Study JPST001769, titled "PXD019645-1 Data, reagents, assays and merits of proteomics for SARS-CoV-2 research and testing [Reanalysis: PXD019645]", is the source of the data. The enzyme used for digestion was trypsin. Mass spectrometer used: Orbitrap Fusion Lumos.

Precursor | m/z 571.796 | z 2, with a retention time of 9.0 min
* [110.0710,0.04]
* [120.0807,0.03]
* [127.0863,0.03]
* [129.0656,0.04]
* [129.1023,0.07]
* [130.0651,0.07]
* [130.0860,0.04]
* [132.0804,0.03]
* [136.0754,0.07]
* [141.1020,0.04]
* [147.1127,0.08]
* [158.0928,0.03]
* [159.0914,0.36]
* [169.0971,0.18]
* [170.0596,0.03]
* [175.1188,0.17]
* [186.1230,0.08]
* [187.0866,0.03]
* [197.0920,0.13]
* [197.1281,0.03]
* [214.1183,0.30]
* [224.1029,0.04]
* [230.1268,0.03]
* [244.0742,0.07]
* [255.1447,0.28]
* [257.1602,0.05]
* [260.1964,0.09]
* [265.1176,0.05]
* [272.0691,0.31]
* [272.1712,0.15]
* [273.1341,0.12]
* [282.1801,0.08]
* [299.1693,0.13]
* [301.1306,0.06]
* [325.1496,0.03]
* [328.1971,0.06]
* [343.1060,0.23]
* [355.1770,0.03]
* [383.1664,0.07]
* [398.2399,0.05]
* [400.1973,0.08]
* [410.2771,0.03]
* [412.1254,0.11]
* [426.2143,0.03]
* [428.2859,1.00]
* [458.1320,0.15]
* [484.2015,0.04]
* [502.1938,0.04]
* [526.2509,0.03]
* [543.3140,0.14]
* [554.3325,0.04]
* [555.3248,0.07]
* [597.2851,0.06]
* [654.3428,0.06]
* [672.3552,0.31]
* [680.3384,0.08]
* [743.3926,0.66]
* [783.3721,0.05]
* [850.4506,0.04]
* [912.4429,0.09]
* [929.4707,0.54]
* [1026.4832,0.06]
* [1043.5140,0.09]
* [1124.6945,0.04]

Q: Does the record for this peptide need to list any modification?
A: Negative.

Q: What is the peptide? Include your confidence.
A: VNWAEDPALK
Probability: 0.99
Other candidates: n/a

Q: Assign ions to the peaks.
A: {"y4": 428.2859, "y7": 743.3926, "y8": 929.4707, "immonium W": 159.0914, "y6": 672.3552, "b2": 214.1183, "int PA": 169.0971, "y5": 543.3140, "b2-NH3": 197.0920, "int NW-CO": 273.1341, "y8-NH3": 912.4429, "y9": 1043.5140, "y2": 260.1964, "int PAL": 282.1801, "b3": 400.1973, "y1": 147.1127, "a2": 186.1230, "y1-H2O": 129.1023, "b3-NH3": 383.1664, "int NW": 301.1306, "y6-H2O": 654.3428, "y9-NH3": 1026.4832, "int PA-CO": 141.1020, "y1-NH3": 130.0860, "int WAED": 502.1938, "y4-H2O": 410.2771}

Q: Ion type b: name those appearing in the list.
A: b2 and b3.